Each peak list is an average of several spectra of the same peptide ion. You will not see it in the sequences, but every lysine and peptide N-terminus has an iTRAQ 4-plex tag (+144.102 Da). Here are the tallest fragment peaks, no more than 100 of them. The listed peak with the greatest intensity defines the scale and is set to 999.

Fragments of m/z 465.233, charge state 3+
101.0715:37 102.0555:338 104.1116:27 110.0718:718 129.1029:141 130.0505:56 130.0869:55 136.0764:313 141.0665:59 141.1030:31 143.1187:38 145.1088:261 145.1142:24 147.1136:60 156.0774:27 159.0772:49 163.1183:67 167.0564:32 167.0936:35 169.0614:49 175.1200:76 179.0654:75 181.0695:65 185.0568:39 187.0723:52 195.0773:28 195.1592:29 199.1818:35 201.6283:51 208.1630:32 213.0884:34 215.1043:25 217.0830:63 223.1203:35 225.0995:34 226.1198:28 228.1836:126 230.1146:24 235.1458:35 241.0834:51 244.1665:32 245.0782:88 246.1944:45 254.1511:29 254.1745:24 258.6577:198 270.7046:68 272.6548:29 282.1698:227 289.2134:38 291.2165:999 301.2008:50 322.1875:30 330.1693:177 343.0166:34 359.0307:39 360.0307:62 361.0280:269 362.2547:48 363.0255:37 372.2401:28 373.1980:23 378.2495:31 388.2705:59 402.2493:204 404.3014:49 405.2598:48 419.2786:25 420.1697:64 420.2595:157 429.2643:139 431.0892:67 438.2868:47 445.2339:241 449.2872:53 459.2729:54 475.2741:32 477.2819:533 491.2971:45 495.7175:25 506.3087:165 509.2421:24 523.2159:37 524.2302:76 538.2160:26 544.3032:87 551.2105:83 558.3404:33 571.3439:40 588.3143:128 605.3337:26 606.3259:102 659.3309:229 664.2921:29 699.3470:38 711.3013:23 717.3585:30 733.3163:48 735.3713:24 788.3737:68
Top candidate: HYVDEEGEK (0.99)
Theoretical neutral mass: 1392.6765 Da; Intensity explained: 59%; Residues whose order the peaks leave open: none
Fragment ions:
Imm-E	102.06
Imm-H	110.07
Imm-Y	136.08
intact tag	145.11
internal-EG-CO	159.08
internal-EG-H2O	169.06
internal-EG	187.07
y2-H2O++	201.63
internal-VD	215.10
internal-DE-CO	217.08
b2++	223.12
internal-DE	245.08
a1	254.17
b3++	272.65
b1	282.17
y1	291.22
b4++	330.17
y2-H2O	402.25
y2	420.26
b2	445.23
y3-H2O	459.27
y3	477.28
b3	544.30
y4-H2O	588.31
y4	606.33
b4	659.33
y5-H2O	717.36
y5	735.37
b5	788.37

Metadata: Taxon: Plasmodium falciparum. Ion dissociation was performed by HCD.